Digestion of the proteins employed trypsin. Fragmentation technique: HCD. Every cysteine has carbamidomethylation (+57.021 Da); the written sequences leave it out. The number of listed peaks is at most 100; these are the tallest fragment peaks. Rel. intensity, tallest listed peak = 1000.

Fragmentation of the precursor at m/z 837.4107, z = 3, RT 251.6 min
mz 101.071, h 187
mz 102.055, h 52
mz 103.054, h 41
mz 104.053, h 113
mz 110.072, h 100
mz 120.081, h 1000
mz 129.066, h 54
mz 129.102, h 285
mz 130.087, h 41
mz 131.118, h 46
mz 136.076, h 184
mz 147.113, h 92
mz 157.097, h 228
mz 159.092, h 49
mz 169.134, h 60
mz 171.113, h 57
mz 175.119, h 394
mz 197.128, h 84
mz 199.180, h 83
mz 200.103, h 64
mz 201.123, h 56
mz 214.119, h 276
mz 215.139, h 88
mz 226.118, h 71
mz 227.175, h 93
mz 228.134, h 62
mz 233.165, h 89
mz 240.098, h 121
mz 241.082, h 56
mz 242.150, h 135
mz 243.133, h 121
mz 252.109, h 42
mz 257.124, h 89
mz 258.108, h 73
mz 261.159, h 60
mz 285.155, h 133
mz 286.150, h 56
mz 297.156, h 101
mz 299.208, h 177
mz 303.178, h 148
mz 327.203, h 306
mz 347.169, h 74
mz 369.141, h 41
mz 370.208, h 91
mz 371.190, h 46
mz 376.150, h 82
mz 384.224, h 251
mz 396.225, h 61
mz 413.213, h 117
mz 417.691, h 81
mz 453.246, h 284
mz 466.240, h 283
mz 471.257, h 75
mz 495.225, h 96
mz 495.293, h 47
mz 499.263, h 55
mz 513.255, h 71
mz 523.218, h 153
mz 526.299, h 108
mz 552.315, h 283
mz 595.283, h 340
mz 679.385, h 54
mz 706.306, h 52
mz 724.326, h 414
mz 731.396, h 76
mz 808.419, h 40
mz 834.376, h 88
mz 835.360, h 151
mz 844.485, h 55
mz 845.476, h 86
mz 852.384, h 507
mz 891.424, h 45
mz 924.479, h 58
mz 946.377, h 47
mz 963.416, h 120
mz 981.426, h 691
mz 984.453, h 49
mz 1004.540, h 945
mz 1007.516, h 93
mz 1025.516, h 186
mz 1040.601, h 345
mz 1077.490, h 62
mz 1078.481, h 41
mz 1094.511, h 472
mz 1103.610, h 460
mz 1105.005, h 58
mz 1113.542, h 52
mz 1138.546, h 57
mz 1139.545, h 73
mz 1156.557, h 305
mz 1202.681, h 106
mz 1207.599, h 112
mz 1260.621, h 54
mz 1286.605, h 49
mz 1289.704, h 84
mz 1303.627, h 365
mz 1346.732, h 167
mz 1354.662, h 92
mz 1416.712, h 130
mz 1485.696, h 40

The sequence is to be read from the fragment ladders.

The precursor is at m/z 837.4107, its charge is 3+, and its neutral mass is 2509.210 Da.

y ladder, starting at 19.018 for water plus a proton, read from the C-terminus:
y1 175.119: +156.101 = R
y2 303.178: +128.059 = Q
y3 466.240: +163.062 = Y
y4 595.283: +129.043 = E
y5 724.326: +129.043 = E
y6 852.384: +128.058 = Q
y7 981.426: +129.042 = E
y8 1094.511: +113.085 = L/I
y9 1207.599: +113.088 = L/I
y10 1354.662: +147.063 = F
y11 1485.696: +131.034 = M
Delta mass, final y ion to intact peptide (MH+): 1024.52 = unidentified residues

With a proton (1.007) as the starting point, the b ladder from the N-terminus reads:
b ion 157.097: +156.090 = a mass that would fit R, or G + V
b ion 285.155: +128.058 = Q
b ion 413.213: +128.058 = Q
b ion 526.299: +113.086 = L/I
b ion 1025.516: +499.217 = unidentified residues
b ion 1156.557: +131.041 = M
b ion 1303.627: +147.070 = F
b ion 1416.712: +113.085 = L/I

What the steps support is {156.090}QQL{499.217}MFLLEQEEYQR; they leave the rest open. L = Leu or Ile.

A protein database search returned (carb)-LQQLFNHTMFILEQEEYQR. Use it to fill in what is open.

(carb)-L accounts for the 156.090 gap (calc. 156.090).
FNHT accounts for the 499.217 gap (calc. 499.218).
Peptide mass: 2509.206 Da (calculated).

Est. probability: 99%
Fragment annotation: 101.07 imm(Q) | 102.06 imm(E) | 104.05 imm(M) | 110.07 imm(H) | 120.08 imm(F) | 129.10 a1 | 136.08 imm(Y) | 157.10 b1 | 175.12 y1 | 199.18 int IL-28 | 215.14 int LE-28 | 227.18 int IL | 233.17 int LF-28 | 240.10 int EQ-18 | 242.15 int QL | 243.13 int LE | 252.11 int NH | 257.12 int QQ | 258.11 int EQ | 261.16 int LF | 285.16 b2 | 286.15 y2-17 | 303.18 y2 | 370.21 int QQL | 371.19 int LEQ | 413.21 b3 | 417.69 y6-18^2 | 466.24 y3 | 526.30 b4 | 595.28 y4 | 724.33 y5 | 834.38 y6-18 | 835.36 y6-17 | 852.38 y6 | 963.42 y7-18 | 981.43 y7 | 984.45 y15-17^2 | 1025.52 b8 | 1077.49 y8-17 | 1094.51 y8 | 1113.54 y17^2 | 1138.55 b9-18 | 1139.55 b9-18 isotope | 1156.56 b9 | 1207.60 y9 | 1286.61 b10-17 | 1303.63 b10 | 1354.66 y10 | 1416.71 b11 | 1485.70 y11